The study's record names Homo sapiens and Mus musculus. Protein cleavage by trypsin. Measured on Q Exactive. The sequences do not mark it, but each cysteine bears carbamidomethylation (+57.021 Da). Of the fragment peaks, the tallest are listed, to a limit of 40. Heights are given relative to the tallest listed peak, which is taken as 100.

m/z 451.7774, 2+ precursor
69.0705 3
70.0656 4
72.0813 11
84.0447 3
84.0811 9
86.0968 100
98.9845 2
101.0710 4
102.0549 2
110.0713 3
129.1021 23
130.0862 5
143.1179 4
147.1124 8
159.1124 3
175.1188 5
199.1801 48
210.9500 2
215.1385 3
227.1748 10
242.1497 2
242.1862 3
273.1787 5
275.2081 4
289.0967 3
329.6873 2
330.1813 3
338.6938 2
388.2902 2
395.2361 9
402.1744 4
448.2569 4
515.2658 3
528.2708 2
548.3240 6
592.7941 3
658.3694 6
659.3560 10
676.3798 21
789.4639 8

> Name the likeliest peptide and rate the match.
IIQCLKK - near certain

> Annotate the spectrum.
Imm-Q-NH3 at 84.04 | Imm-K-NH3 at 84.08 | Imm-L/I at 86.10 | Imm-Q at 101.07 | y1-H2O at 129.10 | y1-NH3 at 130.09 | y1 at 147.11 | a2 at 199.18 | b2 at 227.17 | int. IQ at 242.15 | int. LK at 242.19 | y2 at 275.21 | int. QC at 289.10 | y5-NH3^2 at 330.18 | y5^2 at 338.69 | y3 at 388.29 | y6^2 at 395.24 | b4 at 515.27 | y4 at 548.32 | y5-NH3 at 659.36 | y5 at 676.38 | y6 at 789.46